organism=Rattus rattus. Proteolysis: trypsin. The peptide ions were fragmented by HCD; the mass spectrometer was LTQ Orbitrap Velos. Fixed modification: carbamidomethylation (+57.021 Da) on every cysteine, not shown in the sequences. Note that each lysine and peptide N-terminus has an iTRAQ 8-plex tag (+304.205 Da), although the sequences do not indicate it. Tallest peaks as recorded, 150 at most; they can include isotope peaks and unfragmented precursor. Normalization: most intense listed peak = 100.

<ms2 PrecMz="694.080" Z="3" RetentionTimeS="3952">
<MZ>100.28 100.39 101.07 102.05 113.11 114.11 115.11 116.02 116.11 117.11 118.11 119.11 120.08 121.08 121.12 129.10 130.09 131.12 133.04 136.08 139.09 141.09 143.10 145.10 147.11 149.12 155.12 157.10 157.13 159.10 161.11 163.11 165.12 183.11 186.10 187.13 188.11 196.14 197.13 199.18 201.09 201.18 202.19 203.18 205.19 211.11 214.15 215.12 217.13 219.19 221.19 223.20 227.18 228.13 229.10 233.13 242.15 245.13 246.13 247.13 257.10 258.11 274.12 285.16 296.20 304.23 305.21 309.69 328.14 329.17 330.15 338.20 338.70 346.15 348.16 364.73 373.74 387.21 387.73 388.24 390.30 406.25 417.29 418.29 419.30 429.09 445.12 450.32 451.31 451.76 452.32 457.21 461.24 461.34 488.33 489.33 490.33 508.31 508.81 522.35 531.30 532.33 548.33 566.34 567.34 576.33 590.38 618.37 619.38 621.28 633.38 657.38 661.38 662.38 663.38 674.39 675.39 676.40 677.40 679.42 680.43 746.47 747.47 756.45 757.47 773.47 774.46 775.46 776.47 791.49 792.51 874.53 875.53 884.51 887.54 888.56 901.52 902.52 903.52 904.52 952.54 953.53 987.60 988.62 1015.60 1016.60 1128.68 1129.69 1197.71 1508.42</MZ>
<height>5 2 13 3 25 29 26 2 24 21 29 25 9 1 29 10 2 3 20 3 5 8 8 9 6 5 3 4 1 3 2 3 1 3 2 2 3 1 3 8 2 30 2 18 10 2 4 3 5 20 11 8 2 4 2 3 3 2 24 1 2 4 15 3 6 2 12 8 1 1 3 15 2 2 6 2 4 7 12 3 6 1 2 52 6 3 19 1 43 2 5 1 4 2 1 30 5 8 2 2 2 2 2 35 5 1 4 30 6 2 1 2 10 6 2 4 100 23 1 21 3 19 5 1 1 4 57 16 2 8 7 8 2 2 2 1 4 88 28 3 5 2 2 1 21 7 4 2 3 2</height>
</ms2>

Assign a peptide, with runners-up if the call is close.
LAEGVQLLCLIDK [near certain, 99%]

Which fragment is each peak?
mz,ion
101.07,imm. Q
102.05,imm. E
113.11,reporter ion
114.11,reporter ion
115.11,reporter ion
116.11,reporter ion
117.11,reporter ion
118.11,reporter ion
119.11,reporter ion
121.12,reporter ion
129.10,GV-CO internal
133.04,imm. C(cam)
157.10,GV internal
199.18,LL-CO internal
201.09,AE internal
214.15,QL-CO internal
227.18,LL internal
228.13,VQ internal
242.15,QL internal
246.13,LC-CO internal
247.13,LC-CO internal 13C
258.11,AEG internal
274.12,LC internal
285.16,GVQ internal
305.21,tag ion
387.21,LLC internal
390.30,a1
418.29,b1
419.30,b1 13C
451.31,y1
452.32,y1 13C
461.34,a2
489.33,b2
490.33,b2 13C
531.30,y11^3
548.33,y2-H2O
566.34,y2
567.34,y2 13C
590.38,a3
618.37,b3
619.38,b3 13C
657.38,b4-H2O
675.39,b4
676.40,b4 13C
677.40,b4 13C2
679.42,y3
680.43,y3 13C
746.47,a5
747.47,a5 13C
756.45,b5-H2O
774.46,b5
775.46,b5 13C
776.47,b5 13C2
792.51,y4
874.53,a6
875.53,a6 13C
884.51,b6-H2O
902.52,b6
903.52,b6 13C
904.52,b6 13C2
952.54,y5
953.53,y5 13C
987.60,a7
988.62,a7 13C
1015.60,b7
1016.60,b7 13C